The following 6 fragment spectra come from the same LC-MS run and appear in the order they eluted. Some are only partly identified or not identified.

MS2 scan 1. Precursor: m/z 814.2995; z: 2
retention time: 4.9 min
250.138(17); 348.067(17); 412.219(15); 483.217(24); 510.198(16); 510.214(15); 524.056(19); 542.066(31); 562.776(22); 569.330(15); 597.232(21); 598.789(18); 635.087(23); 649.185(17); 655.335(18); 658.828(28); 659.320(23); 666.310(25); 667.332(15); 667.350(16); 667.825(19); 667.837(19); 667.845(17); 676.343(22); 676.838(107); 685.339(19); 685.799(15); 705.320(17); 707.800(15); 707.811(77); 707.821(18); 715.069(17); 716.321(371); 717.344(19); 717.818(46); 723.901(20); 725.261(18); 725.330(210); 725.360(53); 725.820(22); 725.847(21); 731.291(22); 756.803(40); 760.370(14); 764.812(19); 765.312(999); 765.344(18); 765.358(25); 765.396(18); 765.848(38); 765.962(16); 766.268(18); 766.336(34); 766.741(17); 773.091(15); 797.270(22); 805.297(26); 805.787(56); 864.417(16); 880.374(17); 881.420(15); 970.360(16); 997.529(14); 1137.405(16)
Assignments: [(510.214, "y4"), (666.310, "y5"), (765.312, "p-H3PO4^2"), (805.297, "p-H2O^2"), (805.787, "p-NH3^2"), (970.360, "y7")]
Rank 1: RGGSGY(ph)HS(ph)RS(ph)PAR (0.10); else RGGS(ph)GY(ph)HSRS(ph)PAR (0.10); else RGGS(ph)GYHS(ph)RS(ph)PAR (0.10)

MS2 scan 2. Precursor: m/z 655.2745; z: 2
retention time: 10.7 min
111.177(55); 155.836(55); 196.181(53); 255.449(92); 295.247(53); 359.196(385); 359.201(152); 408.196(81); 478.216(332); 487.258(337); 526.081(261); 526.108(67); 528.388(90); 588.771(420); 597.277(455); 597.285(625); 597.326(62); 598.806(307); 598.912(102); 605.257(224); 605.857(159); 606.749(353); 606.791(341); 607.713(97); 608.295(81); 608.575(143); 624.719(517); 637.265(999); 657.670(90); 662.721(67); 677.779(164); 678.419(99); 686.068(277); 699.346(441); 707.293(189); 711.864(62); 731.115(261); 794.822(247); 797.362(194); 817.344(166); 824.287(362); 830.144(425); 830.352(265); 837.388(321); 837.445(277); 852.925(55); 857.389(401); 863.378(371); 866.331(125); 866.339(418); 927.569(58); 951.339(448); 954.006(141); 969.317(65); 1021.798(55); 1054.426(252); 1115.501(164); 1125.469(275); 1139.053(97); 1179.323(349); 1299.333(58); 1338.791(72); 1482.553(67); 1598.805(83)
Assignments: [(359.201, "y3"), (487.258, "y4"), (606.749, "y11^2"), (699.346, "y6"), (866.339, "y7"), (951.339, "b9"), (1054.426, "y9"), (1125.469, "y10")]
Rank 1: PSATSS(ph)PDQPSR (0.70); else PSAT(ph)SSPDQPSR (0.15); else PSATS(ph)SPDQPSR (0.10)

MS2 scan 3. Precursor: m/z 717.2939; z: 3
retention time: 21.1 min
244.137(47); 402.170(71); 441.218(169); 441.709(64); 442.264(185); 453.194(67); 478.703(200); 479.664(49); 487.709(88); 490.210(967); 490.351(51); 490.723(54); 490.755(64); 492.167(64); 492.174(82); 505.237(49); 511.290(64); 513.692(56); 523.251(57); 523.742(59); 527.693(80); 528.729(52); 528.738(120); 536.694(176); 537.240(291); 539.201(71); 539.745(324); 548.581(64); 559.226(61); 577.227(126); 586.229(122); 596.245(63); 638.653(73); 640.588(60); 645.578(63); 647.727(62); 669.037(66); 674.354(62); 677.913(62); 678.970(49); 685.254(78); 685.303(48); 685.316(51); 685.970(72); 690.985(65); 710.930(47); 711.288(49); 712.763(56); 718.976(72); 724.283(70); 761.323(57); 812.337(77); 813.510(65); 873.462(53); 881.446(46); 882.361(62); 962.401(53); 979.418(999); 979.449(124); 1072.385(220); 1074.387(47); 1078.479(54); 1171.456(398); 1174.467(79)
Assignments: [(244.137, "b2"), (441.218, "b4-H3PO4"), (442.264, "y4"), (487.709, "b9-H3PO4^2"), (490.210, "y9^2"), (490.755, "y10-H3PO4^2"), (492.174, "b8-H2O^2"), (511.290, "y5-H3PO4"), (527.693, "b9-H2O^2"), (536.694, "b9^2"), (537.240, "b10-H3PO4^2"), (539.201, "b4"), (539.745, "y10^2"), (577.227, "b10-H2O^2"), (586.229, "b10^2"), (711.288, "p-H2O^3"), (724.283, "y6"), (881.446, "y9-H3PO4"), (882.361, "y8"), (979.418, "y9"), (1072.385, "b9"), (1078.479, "y10"), (1171.456, "b10")]
Rank 1: RSS(ph)QPS(ph)PTAVPASDS(ph)PPTK (0.45); else RS(ph)SQPS(ph)PTAVPASDS(ph)PPTK (0.30)

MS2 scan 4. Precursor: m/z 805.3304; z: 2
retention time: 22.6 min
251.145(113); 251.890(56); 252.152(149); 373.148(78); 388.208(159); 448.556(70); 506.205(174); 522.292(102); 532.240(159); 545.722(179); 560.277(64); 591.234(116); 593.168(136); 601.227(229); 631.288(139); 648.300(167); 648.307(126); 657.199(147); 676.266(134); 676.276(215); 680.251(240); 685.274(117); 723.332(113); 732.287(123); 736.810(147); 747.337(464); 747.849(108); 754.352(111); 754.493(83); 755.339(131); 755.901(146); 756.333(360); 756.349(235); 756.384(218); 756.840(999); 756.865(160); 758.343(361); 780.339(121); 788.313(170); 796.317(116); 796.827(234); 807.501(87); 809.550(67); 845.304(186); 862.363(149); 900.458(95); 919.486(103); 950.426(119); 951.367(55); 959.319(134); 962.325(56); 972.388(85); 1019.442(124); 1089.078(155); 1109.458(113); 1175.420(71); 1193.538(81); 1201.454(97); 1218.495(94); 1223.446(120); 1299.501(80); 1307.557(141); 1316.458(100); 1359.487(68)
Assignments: [(388.208, "b3"), (522.292, "y4"), (601.227, "b10^2"), (631.288, "b6-H3PO4"), (680.251, "y11^2"), (732.287, "b12^2"), (736.810, "y12^2"), (756.349, "p-H3PO4^2"), (796.317, "p-H2O^2"), (796.827, "p-NH3^2"), (950.426, "y8-H2O"), (959.319, "b8"), (1201.454, "b10"), (1218.495, "b11-H3PO4"), (1316.458, "b11"), (1359.487, "y11")]
Rank 1: HIHS(ph)SSDDEIDFK (0.45); else HIHSSS(ph)DDEIDFK (0.30); else HIHSS(ph)SDDEIDFK (0.25)

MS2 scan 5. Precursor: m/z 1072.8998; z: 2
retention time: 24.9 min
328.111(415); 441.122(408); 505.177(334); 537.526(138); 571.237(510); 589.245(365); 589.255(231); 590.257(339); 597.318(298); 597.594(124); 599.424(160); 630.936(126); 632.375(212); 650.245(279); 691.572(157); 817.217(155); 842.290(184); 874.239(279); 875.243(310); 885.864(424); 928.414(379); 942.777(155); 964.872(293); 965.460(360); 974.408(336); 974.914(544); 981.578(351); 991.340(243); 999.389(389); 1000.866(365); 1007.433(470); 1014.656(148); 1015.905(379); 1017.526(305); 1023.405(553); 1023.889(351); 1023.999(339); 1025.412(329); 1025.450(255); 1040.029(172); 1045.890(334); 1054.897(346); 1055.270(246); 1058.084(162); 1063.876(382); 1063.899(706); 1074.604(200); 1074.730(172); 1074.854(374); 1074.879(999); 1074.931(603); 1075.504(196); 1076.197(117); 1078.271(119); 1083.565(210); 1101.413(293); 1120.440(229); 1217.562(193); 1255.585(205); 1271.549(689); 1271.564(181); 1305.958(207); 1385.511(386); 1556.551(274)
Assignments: [(328.111, "b3-H2O"), (571.237, "b5-H2O"), (589.245, "b5"), (817.217, "y6"), (874.239, "y7"), (875.243, "y7+i"), (885.864, "b16-H3PO4^2"), (928.414, "b8"), (964.872, "y16^2"), (999.389, "b17^2"), (1063.899, "p-H2O^2"), (1271.564, "b11"), (1556.551, "y13")]
Rank 1: ESEDKPEIEDVGS(ph)DEEEE (0.75)

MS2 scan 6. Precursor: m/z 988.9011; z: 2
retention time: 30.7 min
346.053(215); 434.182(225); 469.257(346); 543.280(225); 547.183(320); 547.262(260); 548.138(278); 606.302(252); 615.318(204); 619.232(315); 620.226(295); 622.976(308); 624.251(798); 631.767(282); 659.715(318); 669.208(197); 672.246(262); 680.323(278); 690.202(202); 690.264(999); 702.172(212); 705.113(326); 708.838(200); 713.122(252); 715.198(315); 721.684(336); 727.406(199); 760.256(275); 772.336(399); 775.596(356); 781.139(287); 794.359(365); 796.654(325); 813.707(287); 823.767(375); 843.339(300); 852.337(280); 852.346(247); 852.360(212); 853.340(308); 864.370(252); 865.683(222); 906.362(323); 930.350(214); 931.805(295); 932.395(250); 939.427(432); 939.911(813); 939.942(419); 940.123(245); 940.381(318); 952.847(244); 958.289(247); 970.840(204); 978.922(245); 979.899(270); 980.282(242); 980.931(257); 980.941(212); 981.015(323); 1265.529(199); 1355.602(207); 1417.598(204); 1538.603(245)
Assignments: [(469.257, "y5-H3PO4"), (619.232, "b5"), (624.251, "y6"), (672.246, "b6-H2O"), (690.264, "b6"), (772.336, "y15^2"), (794.359, "y8"), (843.339, "y16-H2O^2"), (852.346, "y16^2"), (939.427, "y9-H2O"), (939.911, "p-H3PO4^2"), (940.381, "y9-NH3"), (979.899, "p-H2O^2"), (1538.603, "b15")]
Rank 1: SWC(cam)QGASQDYGLGGAS(ph)PR (0.60)

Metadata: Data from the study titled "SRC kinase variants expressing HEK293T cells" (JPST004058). Derived from Homo sapiens. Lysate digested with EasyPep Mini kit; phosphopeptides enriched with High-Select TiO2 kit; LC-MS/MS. Sample conditions: strain: HEK293T; material: cell lysate; extract: TiO2 phosphopeptide enrichment. The digestion used trypsin.